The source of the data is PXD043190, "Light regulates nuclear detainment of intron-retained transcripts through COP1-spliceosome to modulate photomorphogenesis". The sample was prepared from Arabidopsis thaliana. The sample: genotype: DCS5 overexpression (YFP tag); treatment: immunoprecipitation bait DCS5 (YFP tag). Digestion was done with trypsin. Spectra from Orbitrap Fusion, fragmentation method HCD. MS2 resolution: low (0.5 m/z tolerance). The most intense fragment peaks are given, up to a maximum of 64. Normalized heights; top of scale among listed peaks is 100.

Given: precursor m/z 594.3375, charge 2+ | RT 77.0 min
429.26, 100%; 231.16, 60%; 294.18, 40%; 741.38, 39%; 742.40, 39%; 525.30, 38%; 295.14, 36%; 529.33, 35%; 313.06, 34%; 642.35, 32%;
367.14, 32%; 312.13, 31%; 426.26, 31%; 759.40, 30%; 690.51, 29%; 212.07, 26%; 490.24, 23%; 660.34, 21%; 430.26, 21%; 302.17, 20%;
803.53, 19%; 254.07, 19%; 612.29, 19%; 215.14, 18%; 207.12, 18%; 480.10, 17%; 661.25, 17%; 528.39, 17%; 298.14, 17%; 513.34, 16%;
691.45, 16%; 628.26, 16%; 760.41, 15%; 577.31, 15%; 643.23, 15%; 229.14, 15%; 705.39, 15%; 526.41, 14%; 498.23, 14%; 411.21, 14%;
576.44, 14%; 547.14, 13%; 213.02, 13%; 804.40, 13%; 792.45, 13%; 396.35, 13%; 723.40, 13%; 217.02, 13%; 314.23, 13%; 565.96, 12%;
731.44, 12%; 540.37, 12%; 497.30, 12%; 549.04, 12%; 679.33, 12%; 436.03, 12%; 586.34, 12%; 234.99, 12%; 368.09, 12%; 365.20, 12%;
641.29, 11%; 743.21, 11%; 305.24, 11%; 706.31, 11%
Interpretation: FSPNTLVPTIV [99%]
Calculated mass: 1186.6598 Da | Precursor error: +0.6 ppm | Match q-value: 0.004 | Peptide ends: one end was not made by the enzyme
Assignments:
| m/z | ion |
|---|---|
| 231.16 | y2 +IV |
| 429.26 | y4 +PT |
| 528.39 | y5 +V |
| 234.99 | b2 +FS |
| 547.14 | b5 +PNT |
| 660.34 | b6 +L |
| 759.40 | b7 +V |
| 411.21 | y4-18 |
| 217.02 | b2-18 |
| 642.35 | b6-18 |
| 741.38 | b7-18 |
| 207.12 | a2 |
| 430.26 | y4 13C |
| 643.23 | b6-18 13C |
| 760.41 | b7 13C |